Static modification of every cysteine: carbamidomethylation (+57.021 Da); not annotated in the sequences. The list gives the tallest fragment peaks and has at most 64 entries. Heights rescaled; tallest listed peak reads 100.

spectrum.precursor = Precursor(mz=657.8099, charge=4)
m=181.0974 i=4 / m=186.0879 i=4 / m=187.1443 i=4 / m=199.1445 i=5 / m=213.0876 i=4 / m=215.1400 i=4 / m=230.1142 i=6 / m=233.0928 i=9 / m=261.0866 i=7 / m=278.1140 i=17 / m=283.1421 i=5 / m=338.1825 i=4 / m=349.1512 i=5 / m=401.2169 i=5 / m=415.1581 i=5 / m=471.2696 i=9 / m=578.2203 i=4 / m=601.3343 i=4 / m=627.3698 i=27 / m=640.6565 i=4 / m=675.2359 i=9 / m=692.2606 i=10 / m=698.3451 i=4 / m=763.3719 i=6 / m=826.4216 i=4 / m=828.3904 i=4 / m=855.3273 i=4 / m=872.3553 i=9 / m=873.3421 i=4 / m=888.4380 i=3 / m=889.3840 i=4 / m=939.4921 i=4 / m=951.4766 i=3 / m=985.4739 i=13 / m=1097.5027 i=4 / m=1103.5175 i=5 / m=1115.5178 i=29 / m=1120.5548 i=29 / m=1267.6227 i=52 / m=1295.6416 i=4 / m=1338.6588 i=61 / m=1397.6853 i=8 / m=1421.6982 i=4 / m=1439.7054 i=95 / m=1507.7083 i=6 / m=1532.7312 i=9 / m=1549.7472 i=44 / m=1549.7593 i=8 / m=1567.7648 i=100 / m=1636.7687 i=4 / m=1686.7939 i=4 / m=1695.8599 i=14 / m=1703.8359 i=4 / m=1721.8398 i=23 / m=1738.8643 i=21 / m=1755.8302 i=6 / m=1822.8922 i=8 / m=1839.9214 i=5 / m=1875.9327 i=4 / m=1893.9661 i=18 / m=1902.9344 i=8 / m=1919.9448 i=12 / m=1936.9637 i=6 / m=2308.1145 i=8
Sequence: YNANDNPTK(+43.01)QTAFSQYDRPQAR 85%
Modifications: carbamylation on K9 | Elemental formula: C111H166N36O39 | Calculated mass: 2627.2113 Da | Bond coverage: 13 of 21
What each peak is:
- int NA, 186.0879
- int QT, 230.1142
- b2-NH3, 261.0866
- b2, 278.1140
- b3, 349.1512
- int TK(+43.01)Q, 401.2169
- int NAND, 415.1581
- y4, 471.2696
- b5, 578.2203
- y5, 627.3698
- b6-NH3, 675.2359
- b6, 692.2606
- b8-H2O, 872.3553
- b8-NH3, 873.3421
- y7-NH3, 888.4380
- y9-NH3, 1103.5175
- y9, 1120.5548
- y10, 1267.6227
- y11, 1338.6588
- y12-H2O, 1421.6982
- y12, 1439.7054
- y13-H2O, 1549.7472
- y13, 1567.7648
- y14-NH3, 1721.8398
- y14, 1738.8643
- y15-NH3, 1822.8922
- y15, 1839.9214
- y16-NH3, 1919.9448
- y16, 1936.9637

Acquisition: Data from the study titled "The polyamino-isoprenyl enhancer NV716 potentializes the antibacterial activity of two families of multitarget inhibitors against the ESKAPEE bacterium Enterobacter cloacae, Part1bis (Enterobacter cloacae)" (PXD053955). Sample: Enterobacter cloacae. Sample conditions: strain: ATCC 23355; material: cell lysate; extract: streptavidin enrichment of click-labelled proteins. Protease: trypsin. Instrument of acquisition: Q Exactive Plus. Fragment peaks have been charge-reduced to 1+ wherever their charge could be determined.